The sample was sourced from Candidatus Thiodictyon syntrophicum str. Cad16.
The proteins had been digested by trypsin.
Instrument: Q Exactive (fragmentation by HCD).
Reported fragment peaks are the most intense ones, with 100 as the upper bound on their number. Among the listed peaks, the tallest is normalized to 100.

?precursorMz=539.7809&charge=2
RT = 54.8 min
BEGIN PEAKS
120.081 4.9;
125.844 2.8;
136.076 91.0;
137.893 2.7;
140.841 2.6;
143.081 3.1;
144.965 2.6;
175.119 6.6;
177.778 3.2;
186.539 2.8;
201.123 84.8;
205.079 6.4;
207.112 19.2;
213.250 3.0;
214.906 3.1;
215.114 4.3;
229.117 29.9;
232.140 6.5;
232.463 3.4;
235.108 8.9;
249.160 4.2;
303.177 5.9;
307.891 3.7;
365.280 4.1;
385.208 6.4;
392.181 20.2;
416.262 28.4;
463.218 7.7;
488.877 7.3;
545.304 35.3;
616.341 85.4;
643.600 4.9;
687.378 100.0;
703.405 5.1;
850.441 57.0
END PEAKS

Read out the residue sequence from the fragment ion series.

The precursor's neutral mass is 1077.547 Da, given m/z 539.7809 and charge 2+.

y series, C-terminal residue first, counted from water plus a proton (19.018):
y1 175.119: +156.101 = R
y2 232.140: +57.021 = G
y3 303.177: +71.037 = A
y4 416.262: +113.085 = L/I
y5 545.304: +129.042 = E
y6 616.341: +71.037 = A
y7 687.378: +71.037 = A
y8 850.441: +163.063 = Y
The last y ion falls 228.11 short of MH+, which corresponds to a gap that may be D + L/I, or E + V (this step gives no order)

b series, N-terminal residue first, counted from a proton (1.007):
b2 229.117: +228.110 = a gap that may be D + L/I, or E + V, or M + P (this step gives no order)
b3 392.181: +163.064 = Y
b4 463.218: +71.037 = A

Combined: [228.110 Da]YAAELAGR. These steps give only the mass of each gap. Read L as L or I.

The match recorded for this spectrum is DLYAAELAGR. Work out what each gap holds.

228.110 = DL (calculated 228.111)
The peptide's calculated mass is 1077.545 Da.

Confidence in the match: confident, 99%
Peak labels: [(175.119, "y1"), (232.140, "y2"), (303.177, "y3"), (416.262, "y4"), (545.304, "y5"), (616.341, "y6"), (687.378, "y7"), (850.441, "y8"), (229.117, "b2"), (392.181, "b3"), (463.218, "b4"), (215.114, "y2-NH3"), (201.123, "a2"), (143.081, "int AA"), (207.112, "int YA-CO"), (235.108, "int YA"), (385.208, "int AAEL"), (136.076, "Y immonium")]